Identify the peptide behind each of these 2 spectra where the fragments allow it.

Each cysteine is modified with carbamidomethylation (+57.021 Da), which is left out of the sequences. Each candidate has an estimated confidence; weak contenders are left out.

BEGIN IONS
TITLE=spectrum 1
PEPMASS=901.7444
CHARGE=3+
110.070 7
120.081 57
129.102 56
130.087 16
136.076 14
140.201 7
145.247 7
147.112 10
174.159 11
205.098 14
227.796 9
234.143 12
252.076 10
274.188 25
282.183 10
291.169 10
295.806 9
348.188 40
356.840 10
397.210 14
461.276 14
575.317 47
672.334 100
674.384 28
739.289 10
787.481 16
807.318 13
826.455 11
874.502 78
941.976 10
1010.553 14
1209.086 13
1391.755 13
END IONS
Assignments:
y1: 147.112
y2: 234.143
y3: 291.169
y4: 348.188
y5: 461.276
y6: 575.317
y7: 674.384
y8: 787.481
y9: 874.502
y1-H2O: 129.102
y1-NH3: 130.087
internal FG: 205.098
immonium F: 120.081
Candidate: FSSCGGGGGSFGAGGGFGS(ph)RSLVNLGGSK isolated at M+2
Probability correct: 25%
Other possibilities: FSSCGGGGGSFGAGGGFGSRS(ph)LVNLGGSK isolated at M+2 (confidence 20%); FS(ph)SCGGGGGSFGAGGGFGSRSLVNLGGSK isolated at M+2 (confidence 15%); FSSCGGGGGS(ph)FGAGGGFGSRSLVNLGGSK isolated at M+2 (confidence 15%)
The doubt is over which residue is modified.

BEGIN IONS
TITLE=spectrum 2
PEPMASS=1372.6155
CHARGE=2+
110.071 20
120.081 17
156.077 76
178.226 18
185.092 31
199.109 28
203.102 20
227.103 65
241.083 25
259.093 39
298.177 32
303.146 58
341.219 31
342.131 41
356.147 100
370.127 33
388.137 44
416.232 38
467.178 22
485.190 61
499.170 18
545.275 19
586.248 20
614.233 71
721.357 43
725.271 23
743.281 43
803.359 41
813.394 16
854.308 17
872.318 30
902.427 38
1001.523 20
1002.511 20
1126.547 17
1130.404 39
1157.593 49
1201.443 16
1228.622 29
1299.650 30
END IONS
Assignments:
y1: 156.077
y2: 303.146
y3: 416.232
y4: 545.275
y6: 803.359
y7: 902.427
y10: 1157.593
y11: 1228.622
y12: 1299.650
b2: 203.102
b2-H2O: 185.092
b3-H2O: 298.177
internal PEE: 356.147
internal EEE-H2O: 370.127
internal EEE: 388.137
internal PEEE: 485.190
internal PEEEE: 614.233
immonium H: 110.071
immonium F: 120.081
Candidate: TTIPEEEEEEEEAAGVVVEEELFH
Probability correct: 90%
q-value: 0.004; Source protein: Lamin-B1 (LMNB1, P20700); Taxon: Homo sapiens

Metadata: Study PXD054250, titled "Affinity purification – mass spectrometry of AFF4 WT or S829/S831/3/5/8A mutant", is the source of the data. The material is from Homo sapiens. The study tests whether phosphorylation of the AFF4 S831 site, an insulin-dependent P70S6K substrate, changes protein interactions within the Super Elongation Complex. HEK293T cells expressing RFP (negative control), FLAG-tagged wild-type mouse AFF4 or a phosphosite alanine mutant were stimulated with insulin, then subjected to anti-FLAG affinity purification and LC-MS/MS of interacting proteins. Digest: trypsin. The instrument used was Orbitrap Fusion Lumos. Fragments with a clear isotope pattern were recalculated as singly charged ions.